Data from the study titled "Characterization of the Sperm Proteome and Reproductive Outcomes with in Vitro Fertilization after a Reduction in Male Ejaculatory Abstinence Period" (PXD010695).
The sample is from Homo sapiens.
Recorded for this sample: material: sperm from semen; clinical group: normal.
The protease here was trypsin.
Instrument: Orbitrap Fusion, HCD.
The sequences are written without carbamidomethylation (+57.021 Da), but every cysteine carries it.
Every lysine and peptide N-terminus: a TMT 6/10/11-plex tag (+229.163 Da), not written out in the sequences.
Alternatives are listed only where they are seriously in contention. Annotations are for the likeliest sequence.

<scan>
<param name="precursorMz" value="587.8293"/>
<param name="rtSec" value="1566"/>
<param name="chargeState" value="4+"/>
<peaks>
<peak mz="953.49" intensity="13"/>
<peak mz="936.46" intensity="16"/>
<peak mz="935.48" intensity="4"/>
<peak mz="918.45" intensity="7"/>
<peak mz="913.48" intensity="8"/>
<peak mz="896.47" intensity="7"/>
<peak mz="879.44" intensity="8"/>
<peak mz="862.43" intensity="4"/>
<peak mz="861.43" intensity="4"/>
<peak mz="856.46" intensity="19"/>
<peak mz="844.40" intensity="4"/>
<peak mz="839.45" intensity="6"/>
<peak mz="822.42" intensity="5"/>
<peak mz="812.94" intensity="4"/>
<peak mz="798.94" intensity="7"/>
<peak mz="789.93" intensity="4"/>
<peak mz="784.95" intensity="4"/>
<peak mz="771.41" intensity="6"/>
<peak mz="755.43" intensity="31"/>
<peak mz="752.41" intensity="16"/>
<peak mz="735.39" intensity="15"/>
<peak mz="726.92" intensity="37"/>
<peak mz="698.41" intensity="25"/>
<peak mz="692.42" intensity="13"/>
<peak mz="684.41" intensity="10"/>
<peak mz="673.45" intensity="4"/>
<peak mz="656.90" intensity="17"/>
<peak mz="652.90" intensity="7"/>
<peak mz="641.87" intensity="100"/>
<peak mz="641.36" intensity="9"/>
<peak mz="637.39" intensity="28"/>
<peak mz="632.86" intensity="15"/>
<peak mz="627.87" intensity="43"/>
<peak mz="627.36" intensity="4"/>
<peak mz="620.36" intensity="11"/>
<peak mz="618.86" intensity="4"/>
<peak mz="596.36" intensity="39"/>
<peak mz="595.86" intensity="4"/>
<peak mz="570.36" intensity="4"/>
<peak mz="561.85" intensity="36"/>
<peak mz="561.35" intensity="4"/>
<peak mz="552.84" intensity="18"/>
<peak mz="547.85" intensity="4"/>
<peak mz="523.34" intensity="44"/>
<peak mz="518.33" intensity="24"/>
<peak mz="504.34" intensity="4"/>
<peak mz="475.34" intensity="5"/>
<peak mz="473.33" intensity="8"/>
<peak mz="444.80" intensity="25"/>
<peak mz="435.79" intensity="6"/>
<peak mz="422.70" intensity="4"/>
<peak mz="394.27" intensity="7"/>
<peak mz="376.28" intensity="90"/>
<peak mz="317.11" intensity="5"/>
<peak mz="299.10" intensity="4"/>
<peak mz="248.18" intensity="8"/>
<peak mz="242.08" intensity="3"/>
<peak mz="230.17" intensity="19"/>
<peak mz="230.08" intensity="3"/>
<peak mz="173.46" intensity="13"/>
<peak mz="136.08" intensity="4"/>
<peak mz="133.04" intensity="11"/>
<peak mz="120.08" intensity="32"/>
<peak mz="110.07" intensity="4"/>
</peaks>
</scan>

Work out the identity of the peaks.
b(7)^2+ 641.87, y(1) 376.28, y(2) 523.34, b(9)^2+ 726.92, b(6)^2+ 561.85, Imm-F 120.08, b(10)^2+ 755.43, y(3) 637.39, b(4)^2+ 444.80, b(8)^2+ 698.41, b(5)^2+ 518.33, intact tag 230.17, b(12)^2+ 856.46, b(6)-18^2+ 552.84, y(7)-17 936.46, y(4) 752.41, b(7)-18^2+ 632.86, y(4)-17 735.39, y(7) 953.49, Imm-C(cam) 133.04, y(3)-17 620.36, y(6)-17 879.44, b(13)^2+ 913.48, y(6) 896.47, b(11)^2+ 798.94, b(3)^2+ 394.27, y(5) 839.45, b(4)-18^2+ 435.79, internal SDN 317.11, y(5)-17 822.42, internal SDN-18 299.10, y(7)-18 935.48, b(11)-18^2+ 789.93, internal DN 230.08

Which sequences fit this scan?
SKLTFSCLGGSDNFK
Estimated confidence: high, 98%

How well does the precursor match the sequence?
The calculated m/z equals 587.8276; accordingly, the error equals +2.8 ppm.